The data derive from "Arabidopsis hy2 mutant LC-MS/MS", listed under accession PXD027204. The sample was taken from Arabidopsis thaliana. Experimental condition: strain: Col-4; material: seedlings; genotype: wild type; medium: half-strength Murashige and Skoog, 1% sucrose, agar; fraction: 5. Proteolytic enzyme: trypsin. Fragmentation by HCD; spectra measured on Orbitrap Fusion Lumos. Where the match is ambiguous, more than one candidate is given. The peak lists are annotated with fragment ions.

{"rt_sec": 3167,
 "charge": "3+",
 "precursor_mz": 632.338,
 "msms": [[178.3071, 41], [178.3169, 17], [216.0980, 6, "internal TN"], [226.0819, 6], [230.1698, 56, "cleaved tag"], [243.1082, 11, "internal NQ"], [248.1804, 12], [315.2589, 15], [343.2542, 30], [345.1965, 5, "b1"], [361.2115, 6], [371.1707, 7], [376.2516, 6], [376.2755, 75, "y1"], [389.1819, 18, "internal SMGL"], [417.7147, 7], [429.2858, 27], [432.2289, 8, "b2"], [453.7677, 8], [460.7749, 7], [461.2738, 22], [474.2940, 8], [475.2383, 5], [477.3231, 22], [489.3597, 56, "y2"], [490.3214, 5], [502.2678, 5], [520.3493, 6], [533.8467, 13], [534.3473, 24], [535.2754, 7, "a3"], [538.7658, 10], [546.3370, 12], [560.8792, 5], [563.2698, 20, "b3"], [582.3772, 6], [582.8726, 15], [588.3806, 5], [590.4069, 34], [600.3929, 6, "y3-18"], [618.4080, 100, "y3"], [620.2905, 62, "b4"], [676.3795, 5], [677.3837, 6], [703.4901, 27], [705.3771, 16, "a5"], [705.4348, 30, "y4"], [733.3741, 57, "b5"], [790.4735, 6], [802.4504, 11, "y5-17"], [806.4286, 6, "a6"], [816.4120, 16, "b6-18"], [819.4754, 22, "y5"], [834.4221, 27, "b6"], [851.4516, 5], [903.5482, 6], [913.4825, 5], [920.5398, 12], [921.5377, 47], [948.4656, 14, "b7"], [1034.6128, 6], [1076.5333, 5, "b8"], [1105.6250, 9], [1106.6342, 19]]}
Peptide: [TMT6plex]-DSMGLTNQNSELK[TMT6plex] - near certain, 99%
Modifications: a TMT 6/10/11-plex tag on the N-terminus and a TMT 6/10/11-plex tag on K13 | Molecular formula: C73[13C]8H137N19[15N]2O28S | Observed mass: 1893.992 Da | Residues the ladder does not order: none